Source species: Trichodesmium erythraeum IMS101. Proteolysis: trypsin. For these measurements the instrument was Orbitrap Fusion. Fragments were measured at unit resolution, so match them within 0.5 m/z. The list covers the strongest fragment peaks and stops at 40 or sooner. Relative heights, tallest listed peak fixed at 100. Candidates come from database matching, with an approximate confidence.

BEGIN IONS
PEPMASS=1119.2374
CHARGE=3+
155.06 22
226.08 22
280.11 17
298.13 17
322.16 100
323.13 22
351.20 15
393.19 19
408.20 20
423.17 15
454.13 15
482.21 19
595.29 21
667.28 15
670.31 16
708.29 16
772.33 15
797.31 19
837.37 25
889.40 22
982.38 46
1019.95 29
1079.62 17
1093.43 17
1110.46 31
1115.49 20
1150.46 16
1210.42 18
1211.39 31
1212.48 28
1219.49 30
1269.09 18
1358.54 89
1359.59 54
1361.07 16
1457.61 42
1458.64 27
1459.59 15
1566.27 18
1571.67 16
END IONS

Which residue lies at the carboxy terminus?
Arginine (R)

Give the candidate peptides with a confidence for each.
GPAPLSLALVHANVSDDKLVFTQWEETDFR, probability 99%

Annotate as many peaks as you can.
322.16	y2
1358.54	y10
1359.59	y10 isotope
982.38	y7
1457.61	y11
1110.46	y8
1211.39	y9
1219.49	y20++
1212.48	y9 isotope
1458.64	y11 isotope
155.06	b2
226.08	b3
408.20	a5
1115.49	y18++
1269.09	y21++
1566.27	y27++
1093.43	y8-NH3
1150.46	y19++
1361.07	y23++
667.28	y5
772.33	b16++

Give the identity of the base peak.
The m/z 322.16 peak is y2, meaning the last 2 residues (FR), charge 1+.